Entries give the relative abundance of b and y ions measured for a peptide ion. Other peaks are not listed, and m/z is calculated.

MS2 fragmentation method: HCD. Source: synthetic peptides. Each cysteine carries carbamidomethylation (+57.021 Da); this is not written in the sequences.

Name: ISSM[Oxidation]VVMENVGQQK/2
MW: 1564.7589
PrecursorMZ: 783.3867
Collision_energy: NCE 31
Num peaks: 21
147.113 807 y1
201.123 161 b2
275.171 105 y2
288.155 259 b3
403.230 37 y3
435.191 122 b4
460.251 541 y4
534.259 184 b5
559.320 181 y5
633.328 49 b6
639.813 15 y11^2
673.363 326 y6
764.368 7 b7
802.405 481 y7
933.446 999 y8
1007.454 64 b9
1032.514 442 y9
1131.583 509 y10
1278.618 39 y11
1365.650 140 y12
1452.682 72 y13

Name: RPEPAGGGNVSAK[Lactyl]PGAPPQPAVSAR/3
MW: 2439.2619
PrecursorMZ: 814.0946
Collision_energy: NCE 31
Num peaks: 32
175.119 368 y1
246.156 14 y2
252.150 19 y5^2
254.161 46 b2
333.188 138 y3
361.683 49 b8^2
383.204 71 b3
413.233 57 y8^2
461.759 999 y9^2
497.277 24 y10^2
503.294 35 y5
511.754 109 b11^2
547.273 37 b12^2
574.315 593 y12^2
600.346 133 y6
608.315 15 b6
647.331 158 b13^2
665.337 44 b7
674.373 105 y13^2
724.368 153 b15^2
825.458 291 y8
836.401 95 b9
922.510 728 y9
935.469 166 b10
993.548 49 y10
1022.501 9 b11
1050.569 90 y11
1093.538 429 b12
1147.622 719 y12
1293.655 162 b13
1347.738 37 y13
1518.766 40 b16

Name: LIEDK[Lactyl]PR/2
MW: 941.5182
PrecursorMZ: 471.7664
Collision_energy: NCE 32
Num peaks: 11
175.119 37 y1
227.175 184 b2
272.172 98 y2
294.161 4 y4^2
356.218 6 b3
358.682 6 y5^2
415.224 21 y6^2
472.288 325 y3
587.315 195 y4
716.357 999 y5
829.441 147 y6

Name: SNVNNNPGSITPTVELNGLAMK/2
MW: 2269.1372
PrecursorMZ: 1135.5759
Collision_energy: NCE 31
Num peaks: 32
147.113 244 y1
202.082 325 b2
278.153 94 y2
301.151 150 b3
349.190 310 y3
415.194 216 b4
462.274 6 y4
519.296 136 y5
529.237 235 b5
633.339 170 y6
643.279 518 b6
740.332 27 b7
746.423 203 y7
797.354 85 b8
814.440 286 y16^2
871.461 125 y17^2
875.466 338 y8
884.386 99 b9
974.534 44 y9
985.504 34 y19^2
997.470 89 b10
1075.582 57 y10
1092.060 12 y21^2
1172.634 999 y11
1273.682 810 y12
1386.766 194 y13
1395.686 3 b14
1473.798 57 y14
1530.820 92 y15
1627.872 700 y16
1741.915 29 y17
1921.961 5 b19

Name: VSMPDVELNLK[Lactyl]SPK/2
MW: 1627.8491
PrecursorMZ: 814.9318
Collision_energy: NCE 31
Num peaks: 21
147.113 712 y1
187.108 442 b2
244.166 318 y2
331.198 523 y3
436.266 42 y7^2
530.228 38 b5
531.314 191 y4
644.398 83 y5
656.361 999 y11^2
721.882 26 y12^2
758.441 374 y6
765.398 142 y13^2
871.423 168 b8
871.525 326 y7
1000.567 325 y8
1098.550 39 b10
1099.636 241 y9
1214.663 128 y10
1298.666 7 b11
1311.715 408 y11
1385.698 30 b12

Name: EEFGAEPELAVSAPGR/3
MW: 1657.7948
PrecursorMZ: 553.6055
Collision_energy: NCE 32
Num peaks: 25
175.119 651 y1
200.619 26 y4^2
232.140 254 y2
244.135 78 y5^2
259.092 236 b2
329.188 265 y7^2
329.193 265 y3
385.730 20 y8^2
400.230 131 y4
463.182 34 b4
487.262 999 y5
498.777 82 y10^2
563.299 65 y11^2
586.331 796 y6
598.817 63 y12^2
657.368 593 y7
663.262 143 b6
765.383 8 y15^2
770.452 341 y8
889.357 167 b8
899.495 18 y9
996.547 50 y10
1002.441 77 b9
1073.479 100 b10
1125.590 13 y11

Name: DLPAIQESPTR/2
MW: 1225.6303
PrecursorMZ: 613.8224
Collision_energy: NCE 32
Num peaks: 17
175.119 178 y1
229.118 116 b2
276.167 14 y2
326.171 95 b3
359.180 17 y6^2
373.219 80 y3
397.208 109 b4
415.722 58 y7^2
460.251 164 y4
499.767 999 y9^2
510.292 8 b5
556.309 12 y10^2
589.294 249 y5
717.353 613 y6
830.437 415 y7
901.474 159 y8
998.527 415 y9

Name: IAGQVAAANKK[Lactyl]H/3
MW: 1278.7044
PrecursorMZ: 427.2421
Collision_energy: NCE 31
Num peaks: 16
156.077 402 y1
185.128 542 b2
242.150 151 b3
356.193 999 y2
370.208 24 b4
370.706 153 y6^2
455.759 161 y8^2
469.277 266 b5
484.288 161 y3
548.299 642 y10^2
583.817 675 y11^2
598.331 125 y4
669.368 509 y5
740.405 494 y6
811.442 676 y7
910.510 420 y8

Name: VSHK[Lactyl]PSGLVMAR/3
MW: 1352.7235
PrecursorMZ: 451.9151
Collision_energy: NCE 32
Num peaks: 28
175.119 999 y1
187.108 11 b2
189.102 14 y3^2
238.636 19 y4^2
246.156 95 y2
295.178 49 y5^2
324.167 35 b3
354.687 4 b6^2
377.197 296 y3
383.198 21 b7^2
439.740 2 b8^2
476.265 371 y4
489.274 22 b9^2
515.789 3 y9^2
524.283 125 b4
584.319 10 y10^2
589.349 55 y5
590.313 5 b11^2
621.336 3 b5
627.835 22 y11^2
646.370 72 y6
708.367 12 b6
733.403 25 y7
765.389 57 b7
830.455 59 y8
878.473 48 b8
977.541 3 b9
1030.571 3 y9

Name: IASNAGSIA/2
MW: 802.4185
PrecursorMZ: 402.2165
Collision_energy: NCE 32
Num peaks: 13
185.128 790 b2
203.139 985 y2
272.160 170 b3
347.193 103 y4
386.203 360 b4
418.230 29 y5
457.241 594 b5
514.262 361 b6
532.273 13 y6
601.294 651 b7
619.305 117 y7
690.342 20 y8
714.378 999 b8

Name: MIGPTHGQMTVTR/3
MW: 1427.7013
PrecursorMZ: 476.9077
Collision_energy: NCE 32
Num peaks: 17
175.119 294 y1
245.132 125 b2
319.160 6 b6^2
375.235 31 y3
465.235 311 y8^2
500.254 46 b5
515.759 66 y9^2
564.285 111 y10^2
577.278 22 b11^2
592.796 999 y11^2
607.323 50 y5
637.313 31 b6
649.338 119 y12^2
735.382 97 y6
792.403 254 y7
929.462 65 y8
1030.510 53 y9

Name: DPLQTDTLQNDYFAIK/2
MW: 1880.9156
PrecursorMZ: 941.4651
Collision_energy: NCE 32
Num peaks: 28
147.113 398 y1
213.087 999 b2
260.197 219 y2
326.171 829 b3
331.234 292 y3
454.230 498 b4
478.302 312 y4
499.751 1 y8^2
555.277 197 b5
641.366 319 y5
664.330 5 y11^2
670.304 100 b6
756.393 111 y6
771.352 108 b7
778.883 12 y13^2
870.436 275 y7
883.952 22 y15^2
884.436 86 b8
998.494 216 y8
1012.495 54 b9
1111.578 155 y9
1126.537 50 b10
1212.626 220 y10
1241.564 34 b11
1327.653 268 y11
1428.701 410 y12
1556.759 68 y13
1622.733 4 b14